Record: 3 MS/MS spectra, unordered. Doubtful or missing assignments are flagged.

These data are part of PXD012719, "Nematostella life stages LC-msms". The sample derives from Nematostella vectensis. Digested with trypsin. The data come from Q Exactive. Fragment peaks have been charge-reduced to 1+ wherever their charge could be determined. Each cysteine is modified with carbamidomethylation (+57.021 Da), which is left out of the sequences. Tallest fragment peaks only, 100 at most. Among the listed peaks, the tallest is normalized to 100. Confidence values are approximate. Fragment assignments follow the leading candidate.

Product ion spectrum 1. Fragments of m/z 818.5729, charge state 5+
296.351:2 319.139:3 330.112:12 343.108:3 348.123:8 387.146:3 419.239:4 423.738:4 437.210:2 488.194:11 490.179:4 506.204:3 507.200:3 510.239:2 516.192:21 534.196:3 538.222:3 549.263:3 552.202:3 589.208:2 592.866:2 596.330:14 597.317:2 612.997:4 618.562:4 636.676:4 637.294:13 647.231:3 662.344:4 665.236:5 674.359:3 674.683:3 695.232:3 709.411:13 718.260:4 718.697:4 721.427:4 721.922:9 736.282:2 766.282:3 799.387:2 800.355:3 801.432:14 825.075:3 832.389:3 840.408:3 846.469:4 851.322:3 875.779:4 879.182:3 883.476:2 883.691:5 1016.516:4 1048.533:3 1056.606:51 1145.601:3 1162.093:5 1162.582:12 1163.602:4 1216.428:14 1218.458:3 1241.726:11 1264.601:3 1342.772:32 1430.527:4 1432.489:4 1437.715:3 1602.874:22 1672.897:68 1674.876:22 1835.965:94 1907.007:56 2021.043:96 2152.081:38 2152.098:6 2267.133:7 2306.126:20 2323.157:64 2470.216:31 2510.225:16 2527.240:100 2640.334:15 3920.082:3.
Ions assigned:
596.33	y6
709.41	y7 +L
846.47	y8 +H
423.74	y8++
1056.61	y10 +PI
592.87	y11++ +K
1241.73	y12 +G
1342.77	y13 +T
721.43	y14++ +V
801.43	y15++ +C
1672.90	y16 +A
1835.97	y17 +Y
1907.01	y18 +A
2021.04	y19 +N
674.36	y19+++
2152.10	y20 +M
2323.16	y22 +GN
1162.09	y22++
2470.22	y23 +F
2527.24	y24 +G
2640.33	y25 +L
348.12	b3 +EMS
534.20	b4 +W
665.24	b5 +M
736.28	b6 +A
851.32	b7 +D
1216.43	b10 +SYD
2306.13	y22-NH3
2510.23	y24-NH3
330.11	b3-H2O
516.19	b4-H2O
647.23	b5-H2O
718.26	b6-H2O
1430.53	b12-H2O
506.20	a4
319.14	internal-FGN
Interpretation: EMSWMADSYDMTLGFGNMNAYACVTGKPIHLGGIHGR as its M+1 isotope
Confidence: high, 95%
Theoretical neutral mass: 4086.8307 Da | Intensity explained: 76% | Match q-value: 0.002 | Source protein: Glutamate dehydrogenase (NEMVEDRAFT_v1g243194, A7S6F3) | Order taken from the database: E1-S3, S8-D10, M11-T12, G16-N17, P28-I29, G32-R37

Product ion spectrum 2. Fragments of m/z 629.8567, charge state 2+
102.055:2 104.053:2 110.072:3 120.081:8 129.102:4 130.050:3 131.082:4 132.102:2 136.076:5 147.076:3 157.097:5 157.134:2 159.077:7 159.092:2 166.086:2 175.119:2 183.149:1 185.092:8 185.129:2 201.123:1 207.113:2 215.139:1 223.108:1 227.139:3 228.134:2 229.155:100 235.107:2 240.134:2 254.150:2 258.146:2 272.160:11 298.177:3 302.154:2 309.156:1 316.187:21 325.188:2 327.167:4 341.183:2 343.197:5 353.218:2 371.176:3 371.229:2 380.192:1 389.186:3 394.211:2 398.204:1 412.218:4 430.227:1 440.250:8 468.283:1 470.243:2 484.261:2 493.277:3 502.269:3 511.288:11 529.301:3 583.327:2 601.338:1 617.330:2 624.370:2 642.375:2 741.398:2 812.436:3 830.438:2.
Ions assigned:
132.10	y1 +L
229.16	y2 +P
316.19	y3 +S
617.33	y6 +MGL
159.08	b2 +SA
272.16	b3 +L
343.20	b4 +A
430.23	b5 +S
529.30	b6 +V
642.38	b7 +I
830.44	b9 +MG
298.18	y3-H2O
468.28	y5-H2O
254.15	b3-H2O
325.19	b4-H2O
412.22	b5-H2O
511.29	b6-H2O
624.37	b7-H2O
812.44	b9-H2O
131.08	a2
157.10	internal-SP-CO
157.13	internal-AL-CO
185.09	internal-SP
185.13	internal-AL
201.12	internal-LS
240.13	internal-ASV-H2O
258.15	internal-ASV
302.15	internal-IMG
371.23	internal-LASV
389.19	internal-MGLS
104.05	immonium M
Interpretation: SALASVIMGLSPL
Confidence: very high, 99%
Theoretical neutral mass: 1257.7003 Da | Error: -1.1 ppm | Intensity explained: 72% | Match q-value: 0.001 | Source protein: Phosphatase PP2A regulatory subunit A/Splicing factor 3B subunit 1-like HEAT repeat domain-containing protein (NEMVEDRAFT_v1g237453, A7SRI7) | Order taken from the database: S1-A2, M8-G9

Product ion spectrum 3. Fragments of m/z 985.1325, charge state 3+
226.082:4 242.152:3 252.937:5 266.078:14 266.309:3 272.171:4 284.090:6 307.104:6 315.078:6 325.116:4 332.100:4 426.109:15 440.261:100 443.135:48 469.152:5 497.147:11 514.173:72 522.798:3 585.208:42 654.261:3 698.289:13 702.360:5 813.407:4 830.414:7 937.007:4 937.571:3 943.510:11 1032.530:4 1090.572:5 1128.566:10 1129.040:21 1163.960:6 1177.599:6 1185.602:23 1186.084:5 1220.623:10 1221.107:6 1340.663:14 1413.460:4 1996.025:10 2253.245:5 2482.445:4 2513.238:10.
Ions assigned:
272.17	y2 +PR
440.26	y4 +PA
702.36	y6 +FD
830.41	y7 +Q
943.51	y8 +L
1090.57	y9 +F
1177.60	y10 +S
1340.66	y11 +Y
1996.03	y17
1128.57	y19++ +ME
1220.62	y21++ +AI
315.08	b3 +CGN(-nh3)
443.14	b4 +Q
514.17	b5 +A
585.21	b6 +A
698.29	b7 +I
426.11	b4-NH3
497.15	b5-NH3
226.08	internal-N(-nh3)Q
242.15	internal-LQ
Interpretation: CGN(-nh3)QAAIMELDDALKYSFLQFDPAPR
Confidence: low, 50%
Lower-ranked matches: CGNQ(-nh3)AAIMELDDALKYSFLQFDPAPR (very low, 25%)